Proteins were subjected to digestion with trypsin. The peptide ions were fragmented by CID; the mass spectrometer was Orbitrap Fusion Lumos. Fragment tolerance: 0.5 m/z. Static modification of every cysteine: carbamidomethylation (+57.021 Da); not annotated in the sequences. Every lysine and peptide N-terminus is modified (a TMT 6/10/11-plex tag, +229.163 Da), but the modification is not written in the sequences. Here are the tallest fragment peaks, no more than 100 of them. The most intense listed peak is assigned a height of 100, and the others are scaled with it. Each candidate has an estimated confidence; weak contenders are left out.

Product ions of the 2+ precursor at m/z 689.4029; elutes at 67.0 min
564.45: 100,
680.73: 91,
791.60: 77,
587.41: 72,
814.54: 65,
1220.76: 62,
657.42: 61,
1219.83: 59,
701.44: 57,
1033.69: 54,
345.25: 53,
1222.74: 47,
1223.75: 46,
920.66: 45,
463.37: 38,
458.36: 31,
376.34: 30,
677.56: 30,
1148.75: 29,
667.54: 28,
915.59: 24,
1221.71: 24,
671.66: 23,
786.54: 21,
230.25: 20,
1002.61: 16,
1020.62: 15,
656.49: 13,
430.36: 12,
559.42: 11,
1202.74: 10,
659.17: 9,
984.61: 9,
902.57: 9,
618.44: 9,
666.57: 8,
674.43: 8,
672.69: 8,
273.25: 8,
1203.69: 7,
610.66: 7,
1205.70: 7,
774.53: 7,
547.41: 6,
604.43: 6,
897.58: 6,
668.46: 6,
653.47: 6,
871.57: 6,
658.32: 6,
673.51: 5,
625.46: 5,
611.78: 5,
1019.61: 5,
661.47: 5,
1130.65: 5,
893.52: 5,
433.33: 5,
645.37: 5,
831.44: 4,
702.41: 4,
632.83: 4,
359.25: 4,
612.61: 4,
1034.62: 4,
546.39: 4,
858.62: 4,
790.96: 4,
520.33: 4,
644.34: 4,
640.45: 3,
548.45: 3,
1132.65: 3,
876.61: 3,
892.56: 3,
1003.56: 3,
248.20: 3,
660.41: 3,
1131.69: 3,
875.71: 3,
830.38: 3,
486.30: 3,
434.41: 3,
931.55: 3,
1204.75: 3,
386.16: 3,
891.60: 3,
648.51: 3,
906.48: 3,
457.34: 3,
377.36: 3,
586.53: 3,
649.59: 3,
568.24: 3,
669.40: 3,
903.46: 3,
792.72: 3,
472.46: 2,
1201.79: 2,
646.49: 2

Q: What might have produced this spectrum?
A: DLENITSK (firm, 99%)

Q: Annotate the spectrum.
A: 345.25: b1, 376.34: y1, 377.36: y1 isotope, 430.36: a2, 458.36: b2, 463.37: y2, 546.39: y3-H2O, 547.41: y3-NH3, 559.42: a3, 564.45: y3, 587.41: b3, 677.56: y4, 680.73: p-H2O 2+, 701.44: b4, 702.41: b4 isotope, 774.53: y5-NH3, 786.54: a5, 791.60: y5, 792.72: y5 isotope, 814.54: b5, 897.58: b6-H2O, 902.57: y6-H2O, 903.46: y6-H2O isotope, 915.59: b6, 920.66: y6, 984.61: b7-H2O, 1002.61: b7, 1003.56: b7 isotope, 1033.69: y7, 1034.62: y7 isotope